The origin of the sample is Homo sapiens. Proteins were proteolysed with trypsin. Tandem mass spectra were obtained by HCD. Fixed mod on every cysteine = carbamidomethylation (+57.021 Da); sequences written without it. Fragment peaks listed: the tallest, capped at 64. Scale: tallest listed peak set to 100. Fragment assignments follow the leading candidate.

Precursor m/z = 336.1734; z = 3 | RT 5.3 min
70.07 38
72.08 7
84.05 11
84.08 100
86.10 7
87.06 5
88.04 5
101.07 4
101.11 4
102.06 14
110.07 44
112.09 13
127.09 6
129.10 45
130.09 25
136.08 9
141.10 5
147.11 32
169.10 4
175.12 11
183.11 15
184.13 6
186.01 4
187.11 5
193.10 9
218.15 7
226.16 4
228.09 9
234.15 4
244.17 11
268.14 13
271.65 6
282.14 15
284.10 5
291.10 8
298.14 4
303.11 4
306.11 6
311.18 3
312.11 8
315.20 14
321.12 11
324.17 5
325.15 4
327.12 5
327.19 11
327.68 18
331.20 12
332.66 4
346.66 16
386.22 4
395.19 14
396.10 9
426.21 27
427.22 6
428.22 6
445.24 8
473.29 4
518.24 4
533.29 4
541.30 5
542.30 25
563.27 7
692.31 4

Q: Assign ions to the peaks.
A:
84.08	immonium K-NH3
129.10	y1-H2O
110.07	immonium H
70.07	immonium P
147.11	y1
426.21	b4
130.09	y1-NH3
346.66	b6^2
282.14	b5^2
315.20	y3
395.19	b7^2
112.09	immonium R-NH3
218.15	y2
563.27	b5
427.22	y4-NH3
88.04	immonium D
692.31	b6
298.14	internal Q(+0.98)PA
101.11	immonium K
311.18	b3

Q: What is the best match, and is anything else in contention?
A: RGPDHQ(+0.98)PAK
Posterior probability: 0.99
Alternatives: none close

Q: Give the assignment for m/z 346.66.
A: The ion observed at m/z 346.66 is b6^2. It represents the first 6 residues (RGPDHQ), charge 2+.

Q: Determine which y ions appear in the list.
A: y1, y2 and y3.